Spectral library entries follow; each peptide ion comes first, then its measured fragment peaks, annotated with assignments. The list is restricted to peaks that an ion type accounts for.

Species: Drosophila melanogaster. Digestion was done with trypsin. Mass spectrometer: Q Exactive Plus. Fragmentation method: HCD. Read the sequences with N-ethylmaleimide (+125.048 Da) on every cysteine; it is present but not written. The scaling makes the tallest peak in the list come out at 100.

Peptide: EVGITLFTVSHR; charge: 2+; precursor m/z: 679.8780
102.056;14 = a1
110.072;25 = imm H
120.081;96 = imm F
175.119;33 = y1
201.124;65 = a2
211.108;38 = b2-H2O
229.119;34 = b2
268.130;19 = b3-H2O
286.140;66 = b3
371.229;30 = int VGIT
399.207;28 = y3
480.767;20 = y8++
482.261;33 = b5-H2O
498.278;19 = y4
565.820;41 = y10++
599.326;49 = y5
670.872;48 = prec-H2O++
746.395;100 = y6
859.480;52 = y7
1130.630;44 = y10
Chance of being right: 99%

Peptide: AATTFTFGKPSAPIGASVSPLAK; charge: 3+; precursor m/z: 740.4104
201.124;12 = y2-NH3
226.118;12 = b3-H2O
244.129;14 = b3
327.166;20 = b4-H2O
428.287;24 = y4
474.235;16 = b5-H2O
515.320;19 = y5
520.312;44 = y11++
614.388;13 = y6
647.871;12 = y14++
701.420;30 = y7
731.425;32 = y16-H2O++
772.459;18 = y8
813.965;23 = y17++
829.478;100 = y9
864.490;46 = y18++
938.023;31 = y19++
942.562;18 = y10
988.553;14 = y20++
1039.620;38 = y11
1180.599;24 = b12
1294.738;44 = y14
Chance of being right: 99%

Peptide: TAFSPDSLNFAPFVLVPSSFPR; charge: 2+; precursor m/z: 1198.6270
173.092;3 = b2
213.087;2 = int PD
235.108;3 = int FS
272.172;6 = y2
300.119;4 = int SPD
320.160;4 = b3
389.182;3 = b4-H2O
407.193;5 = b4
413.203;2 = int PDSL
419.240;3 = y3
527.246;4 = int PDSLN
593.304;2 = y5
619.270;2 = b6
674.314;5 = int PDSLNF
688.293;2 = b7-H2O
690.357;100 = y6
706.304;2 = b7
789.425;22 = y7
801.378;6 = b8-H2O
819.388;4 = b8
902.510;19 = y8
915.420;2 = b9-H2O
916.409;3 = b9-NH3
933.431;4 = b9
995.525;8 = y18++
1001.578;5 = y9
1039.041;2 = y19++
1062.489;4 = b10-H2O
1063.484;4 = b10-H2O isotope
1080.500;9 = b10
1133.526;8 = b11-H2O
1134.519;9 = b11-NH3
1148.648;2 = y10
1151.536;10 = b11
1245.700;87 = y11
1316.737;34 = y12
1463.805;17 = y13
1494.726;2 = b14
1577.848;24 = y14
1607.809;2 = b15
1689.866;2 = b16-NH3
1690.928;5 = y15
1706.880;4 = b16
1777.960;4 = y16
1892.995;2 = y17
1990.045;9 = y18
Chance of being right: 99%

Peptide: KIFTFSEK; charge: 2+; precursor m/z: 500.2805
84.045;10 = imm E-H2O
84.082;62 = imm K-NH3
86.097;57 = imm L/I
101.108;7 = a1
120.081;7 = imm F
129.103;100 = y1-H2O
130.087;9 = y1-NH3
147.113;14 = y1
225.160;4 = b2-NH3
242.186;7 = b2
363.188;7 = y3
491.765;26 = prec-NH3++
510.257;4 = y4
611.305;10 = y5
758.372;52 = y6
871.458;22 = y7
Chance of being right: 99%